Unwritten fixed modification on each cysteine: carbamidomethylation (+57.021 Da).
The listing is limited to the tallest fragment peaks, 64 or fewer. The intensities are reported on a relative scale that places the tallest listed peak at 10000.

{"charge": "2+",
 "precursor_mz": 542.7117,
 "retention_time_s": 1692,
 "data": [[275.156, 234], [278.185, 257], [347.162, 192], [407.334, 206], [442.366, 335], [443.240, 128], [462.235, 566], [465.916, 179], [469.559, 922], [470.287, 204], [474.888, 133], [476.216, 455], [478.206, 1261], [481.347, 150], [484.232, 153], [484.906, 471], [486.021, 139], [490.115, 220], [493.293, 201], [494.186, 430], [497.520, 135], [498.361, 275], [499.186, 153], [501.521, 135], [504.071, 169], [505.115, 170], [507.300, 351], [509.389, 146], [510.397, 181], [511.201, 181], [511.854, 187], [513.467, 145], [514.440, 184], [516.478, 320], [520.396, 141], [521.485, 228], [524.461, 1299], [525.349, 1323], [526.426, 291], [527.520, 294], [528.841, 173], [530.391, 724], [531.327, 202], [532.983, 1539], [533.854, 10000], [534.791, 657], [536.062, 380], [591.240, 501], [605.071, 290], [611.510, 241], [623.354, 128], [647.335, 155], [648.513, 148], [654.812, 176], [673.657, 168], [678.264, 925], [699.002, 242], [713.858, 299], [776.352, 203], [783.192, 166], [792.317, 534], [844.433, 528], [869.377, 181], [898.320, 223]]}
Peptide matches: {"(ac)-SYNSEDGDR": 0.90}
Formula: C42H61N13O21
Matched intensity: 12%
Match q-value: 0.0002
Neutral mass: 1083.409 Da
Stretches of unproven order: E5-D6, G7-R9
Assignments: 347.162 is y(3), 478.206 is y(8)^2, 494.186 is b(4), 591.240 is y(5), 678.264 is y(6), 792.317 is y(7)

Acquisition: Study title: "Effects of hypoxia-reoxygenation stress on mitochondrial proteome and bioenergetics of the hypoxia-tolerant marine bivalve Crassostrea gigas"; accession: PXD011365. Sample: Magallana gigas. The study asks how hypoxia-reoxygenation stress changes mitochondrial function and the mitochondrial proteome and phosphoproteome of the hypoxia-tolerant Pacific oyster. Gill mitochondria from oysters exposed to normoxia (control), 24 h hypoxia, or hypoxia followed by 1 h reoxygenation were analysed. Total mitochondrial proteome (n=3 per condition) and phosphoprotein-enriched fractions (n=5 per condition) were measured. Conditions of this sample: material: gill mitochondria; extract: phosphoprotein-enriched mitochondrial proteins. Proteolysis: trypsin. The method of fragmentation was CID.